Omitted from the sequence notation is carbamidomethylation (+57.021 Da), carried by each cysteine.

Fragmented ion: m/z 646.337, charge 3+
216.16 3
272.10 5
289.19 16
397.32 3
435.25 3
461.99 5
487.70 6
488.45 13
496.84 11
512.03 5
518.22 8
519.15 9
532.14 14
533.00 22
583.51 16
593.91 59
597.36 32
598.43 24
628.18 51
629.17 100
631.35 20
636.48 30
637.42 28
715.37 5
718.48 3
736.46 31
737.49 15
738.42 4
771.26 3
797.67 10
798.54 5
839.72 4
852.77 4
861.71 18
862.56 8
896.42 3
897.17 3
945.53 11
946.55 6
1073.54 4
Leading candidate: SQKEEIS[Formyl]DQKPIEHIK
Confidence: very likely
PTMs: formylation on S7; Matched intensity: 24%; Cleavages seen: 8 of 15; Organism: Saccharomyces cerevisiae; Measured neutral mass: 1935.989 Da; Order taken from the database: S1-Q2, E4-I6, S7-D8, P11-E13, I15-K16
Ion assignments: y3 +HIK = 397.32, y6 +PIE = 736.46, y8^2 +QK = 496.84, y13^2 = 797.67, y13^3 = 532.14, y14^2 +K = 861.71, b2 +SQ = 216.16, b6 = 715.37, b8 +S[Formyl]D = 945.53, b9 +Q = 1073.54, b13^2 = 771.26, b14^2 +H = 839.72, y6-H2O = 718.48, y8-H2O^2 = 487.70, y6+i = 737.49, b8+i = 946.55

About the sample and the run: Taxon: Saccharomyces cerevisiae. Sample conditions: material: Snf2-GFP affinity purification; extract: GFP nanobody pull-down, in-gel trypsin digest. Protein cleavage by trypsin. The instrument in this experiment was Orbitrap Fusion. Expect fragment mass errors of up to 0.5 m/z.